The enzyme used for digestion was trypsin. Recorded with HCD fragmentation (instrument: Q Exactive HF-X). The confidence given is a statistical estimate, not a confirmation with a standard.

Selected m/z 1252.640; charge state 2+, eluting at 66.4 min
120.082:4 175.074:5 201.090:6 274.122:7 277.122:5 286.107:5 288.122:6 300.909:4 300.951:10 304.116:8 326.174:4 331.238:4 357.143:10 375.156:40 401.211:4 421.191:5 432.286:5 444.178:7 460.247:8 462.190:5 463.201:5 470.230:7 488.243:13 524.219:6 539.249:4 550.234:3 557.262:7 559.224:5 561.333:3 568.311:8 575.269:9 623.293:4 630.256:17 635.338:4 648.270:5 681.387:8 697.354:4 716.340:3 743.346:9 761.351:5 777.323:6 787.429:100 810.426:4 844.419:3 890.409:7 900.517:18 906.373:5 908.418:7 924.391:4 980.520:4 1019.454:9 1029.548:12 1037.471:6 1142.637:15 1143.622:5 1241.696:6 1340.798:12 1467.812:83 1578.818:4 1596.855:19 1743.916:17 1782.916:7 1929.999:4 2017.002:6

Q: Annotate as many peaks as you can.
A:
120.082,imm(F)
175.074,b(2)
201.090,internal EA
274.122,internal SW
277.122,internal FE
286.107,b(3)-H2O
288.122,internal SEA
304.116,b(3)
326.174,internal PEV
331.238,y(3)
357.143,b(4)-H2O
375.156,b(4)
421.191,internal SWF
432.286,y(4)
460.247,a(5)
463.201,internal WFE
470.230,b(5)-H2O
488.243,b(5)
550.234,internal SWFE
557.262,b(6)-H2O
561.333,y(5)
575.269,b(6)
681.387,internal PEVLEI
743.346,b(7)-H2O
761.351,b(7)
787.429,y(7)
890.409,b(8)-H2O
900.517,y(8)
908.418,b(8)
1019.454,b(9)-H2O
1029.548,y(9)
1037.471,b(9)
1142.637,y(10)
1241.696,y(11)
1467.812,y(13)
1578.818,y(14)-H2O
1596.855,y(14)
1743.916,y(15)
1929.999,y(16)
2017.002,y(17)

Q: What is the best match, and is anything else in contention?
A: SSEAISWFEPEVLEIPEETLAK
Conf.: 0.99

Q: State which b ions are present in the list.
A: b2, b3, b4, b5, b6, b7, b8 and b9.